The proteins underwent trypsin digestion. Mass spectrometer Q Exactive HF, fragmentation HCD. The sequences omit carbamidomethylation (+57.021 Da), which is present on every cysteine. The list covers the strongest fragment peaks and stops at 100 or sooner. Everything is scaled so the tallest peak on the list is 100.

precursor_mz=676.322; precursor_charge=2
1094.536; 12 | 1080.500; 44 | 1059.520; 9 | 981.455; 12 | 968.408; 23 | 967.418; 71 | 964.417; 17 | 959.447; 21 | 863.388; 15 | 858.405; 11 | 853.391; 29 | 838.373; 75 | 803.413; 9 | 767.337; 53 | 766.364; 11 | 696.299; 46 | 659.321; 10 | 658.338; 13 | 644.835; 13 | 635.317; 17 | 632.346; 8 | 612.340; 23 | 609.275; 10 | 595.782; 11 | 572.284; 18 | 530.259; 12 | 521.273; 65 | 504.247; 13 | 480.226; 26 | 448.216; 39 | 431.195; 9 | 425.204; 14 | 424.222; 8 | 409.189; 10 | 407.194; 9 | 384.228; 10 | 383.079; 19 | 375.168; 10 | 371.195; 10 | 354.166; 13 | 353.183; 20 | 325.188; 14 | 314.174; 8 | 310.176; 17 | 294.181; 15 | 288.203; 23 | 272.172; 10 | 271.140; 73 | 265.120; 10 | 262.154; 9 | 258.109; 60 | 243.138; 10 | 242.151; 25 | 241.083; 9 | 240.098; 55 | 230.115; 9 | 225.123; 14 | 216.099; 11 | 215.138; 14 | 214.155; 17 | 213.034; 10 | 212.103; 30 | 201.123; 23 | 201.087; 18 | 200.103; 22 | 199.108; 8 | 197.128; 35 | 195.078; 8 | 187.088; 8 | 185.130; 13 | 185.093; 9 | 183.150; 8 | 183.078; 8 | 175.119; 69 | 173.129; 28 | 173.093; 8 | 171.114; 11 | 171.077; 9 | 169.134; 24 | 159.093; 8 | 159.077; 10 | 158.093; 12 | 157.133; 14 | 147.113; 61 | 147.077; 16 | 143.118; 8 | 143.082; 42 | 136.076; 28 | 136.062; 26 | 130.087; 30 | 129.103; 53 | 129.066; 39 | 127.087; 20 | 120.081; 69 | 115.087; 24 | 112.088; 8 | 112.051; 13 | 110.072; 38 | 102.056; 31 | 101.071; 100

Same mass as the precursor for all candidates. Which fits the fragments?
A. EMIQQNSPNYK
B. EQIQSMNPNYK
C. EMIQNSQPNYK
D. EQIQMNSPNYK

Answer: B, EQIQSMNPNYK.

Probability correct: 99%
Marked peaks: 101.071 -> Q immonium; 102.056 -> a1; 129.103 -> y1-18; 130.087 -> y1-17; 136.076 -> Y immonium; 147.113 -> y1; 230.115 -> a2; 240.098 -> b2-18; 241.083 -> b2-17; 258.109 -> b2; 310.176 -> y2; 353.183 -> b3-18; 354.166 -> b3-17; 371.195 -> b3; 375.168 -> y6-17^2; 407.194 -> y3-17; 424.222 -> y3; 504.247 -> y4-17; 521.273 -> y4; 635.317 -> y5; 766.364 -> y6; 853.391 -> y7; 964.417 -> y8-17; 981.455 -> y8; 1094.536 -> y9